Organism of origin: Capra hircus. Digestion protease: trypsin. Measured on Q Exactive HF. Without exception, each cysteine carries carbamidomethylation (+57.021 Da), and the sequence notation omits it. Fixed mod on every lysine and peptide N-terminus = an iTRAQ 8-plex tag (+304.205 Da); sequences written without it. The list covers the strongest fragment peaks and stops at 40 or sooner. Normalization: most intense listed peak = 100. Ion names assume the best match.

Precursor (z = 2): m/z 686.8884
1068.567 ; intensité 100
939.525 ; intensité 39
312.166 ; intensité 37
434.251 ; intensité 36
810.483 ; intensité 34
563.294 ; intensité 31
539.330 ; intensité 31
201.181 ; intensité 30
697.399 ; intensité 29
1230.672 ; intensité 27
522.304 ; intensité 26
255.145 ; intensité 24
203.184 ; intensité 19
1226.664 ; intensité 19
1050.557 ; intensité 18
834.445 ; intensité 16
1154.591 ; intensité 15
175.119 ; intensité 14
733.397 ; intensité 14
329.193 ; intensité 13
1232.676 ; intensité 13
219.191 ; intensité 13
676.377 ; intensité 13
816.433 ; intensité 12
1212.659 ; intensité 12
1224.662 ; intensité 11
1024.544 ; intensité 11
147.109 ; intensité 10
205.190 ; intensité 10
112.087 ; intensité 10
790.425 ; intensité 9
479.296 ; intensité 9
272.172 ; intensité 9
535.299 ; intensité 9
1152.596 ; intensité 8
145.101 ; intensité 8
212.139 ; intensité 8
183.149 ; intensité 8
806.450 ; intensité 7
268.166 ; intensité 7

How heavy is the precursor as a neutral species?
Evaluating 2 × (m/z − 1.00728) gives 1371.762 Da.

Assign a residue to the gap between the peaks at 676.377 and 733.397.
Taking the difference yields 57.020, in agreement with glycine (G), residue mass 57.021.

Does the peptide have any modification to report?
No, none to report.

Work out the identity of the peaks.
112.087 imm. R-17
175.119 y1
255.145 y2-17
268.166 int. PLG
272.172 y2
312.166 y3-17
329.193 y3
434.251 b1
522.304 y5-17
535.299 a2
539.330 y5
563.294 b2
676.377 b3
697.399 y7
733.397 b4
806.450 a5
810.483 y8
816.433 b5-18
834.445 b5
939.525 y9

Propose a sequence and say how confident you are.
EELGTPLGPR
Estimated probability: 99%

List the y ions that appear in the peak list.
y1, y2, y3, y5, y7, y8 and y9.

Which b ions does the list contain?
b1, b2, b3, b4 and b5.